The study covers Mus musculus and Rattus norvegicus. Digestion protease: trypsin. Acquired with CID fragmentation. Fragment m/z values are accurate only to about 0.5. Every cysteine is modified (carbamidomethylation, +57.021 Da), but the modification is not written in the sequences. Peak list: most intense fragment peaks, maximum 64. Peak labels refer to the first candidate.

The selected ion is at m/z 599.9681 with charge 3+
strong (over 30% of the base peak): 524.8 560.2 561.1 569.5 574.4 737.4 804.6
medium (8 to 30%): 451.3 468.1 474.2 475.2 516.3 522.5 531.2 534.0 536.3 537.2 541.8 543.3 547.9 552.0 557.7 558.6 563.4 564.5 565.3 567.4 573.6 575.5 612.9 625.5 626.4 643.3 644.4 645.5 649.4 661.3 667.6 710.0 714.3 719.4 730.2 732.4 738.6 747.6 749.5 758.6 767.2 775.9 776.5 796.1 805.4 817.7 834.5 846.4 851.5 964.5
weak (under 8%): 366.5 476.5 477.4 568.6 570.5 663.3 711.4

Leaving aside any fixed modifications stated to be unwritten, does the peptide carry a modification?
The answer is no.

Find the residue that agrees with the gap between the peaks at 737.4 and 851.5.
Between the peaks lies a gap of 114.1, matching asparagine (N), for which the residue mass is 114.0.

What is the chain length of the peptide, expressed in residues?
The peptide has 16 residues.

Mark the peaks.
574.4 [y5+] | 737.4 [y6+ +Y] | 851.5 [y7+ +N] | 534.0 [y9++ +NT] | 569.5 [y10++ +A] | 661.3 [b6+] | 732.4 [b7+ +A] | 846.4 [b8+ +N] | 612.9 [b11++ +TNY] | 775.9 [b14++ +VNI] | 524.8 [y9-H2O++] | 643.3 [b6-H2O+] | 714.3 [b7-H2O+] | 531.2 [b10++ or b5-NH3+] | 719.4 [b13++ or y6-H2O+] | 575.5 [y5+ iso1] | 644.4 [b6-H2O+ iso1]

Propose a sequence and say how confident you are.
{"TANCTLANTNYVNITK": "99%"}

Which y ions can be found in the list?
y5, y6, y7, y9 and y10.

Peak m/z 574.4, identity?
The ion observed at m/z 574.4 is y5+. It represents the last 5 residues (VNITK), charge 1+.